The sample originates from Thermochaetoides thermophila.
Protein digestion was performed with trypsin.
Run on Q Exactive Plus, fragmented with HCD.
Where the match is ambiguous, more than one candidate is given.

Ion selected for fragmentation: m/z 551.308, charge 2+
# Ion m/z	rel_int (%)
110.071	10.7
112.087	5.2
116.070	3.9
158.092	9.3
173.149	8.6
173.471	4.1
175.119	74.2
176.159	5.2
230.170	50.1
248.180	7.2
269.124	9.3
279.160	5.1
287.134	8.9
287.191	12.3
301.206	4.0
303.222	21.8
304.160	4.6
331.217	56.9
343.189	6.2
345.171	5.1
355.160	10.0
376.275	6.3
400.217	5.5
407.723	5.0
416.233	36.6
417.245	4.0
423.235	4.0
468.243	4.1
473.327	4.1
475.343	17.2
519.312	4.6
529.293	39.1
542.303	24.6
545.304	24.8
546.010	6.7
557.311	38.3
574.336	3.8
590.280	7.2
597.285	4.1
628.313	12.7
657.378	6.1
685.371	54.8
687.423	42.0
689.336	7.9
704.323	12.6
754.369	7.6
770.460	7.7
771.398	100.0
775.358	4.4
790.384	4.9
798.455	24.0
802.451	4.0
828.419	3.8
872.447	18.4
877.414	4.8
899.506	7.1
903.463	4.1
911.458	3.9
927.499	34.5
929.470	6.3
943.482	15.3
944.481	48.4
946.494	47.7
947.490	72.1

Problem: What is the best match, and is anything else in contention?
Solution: [TMT6plex]-TPEQLER
Assignment confidence: 99%

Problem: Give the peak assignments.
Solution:
immonium R-17 112.087
y1-17 158.092
y1 175.119
tag ion 230.170
y2-17 287.134
a1 303.222
y2 304.160
b1 331.217
internal PEQ 355.160
y3-17 400.217
y3 417.245
internal PEQL 468.243
prec-18(2+) 542.303
y4 545.304
b3 557.311
internal PEQLE 597.285
a4 657.378
b4 685.371
y6-17 754.369
a5 770.460
y6 771.398
b5 798.455
a6 899.506
b6 927.499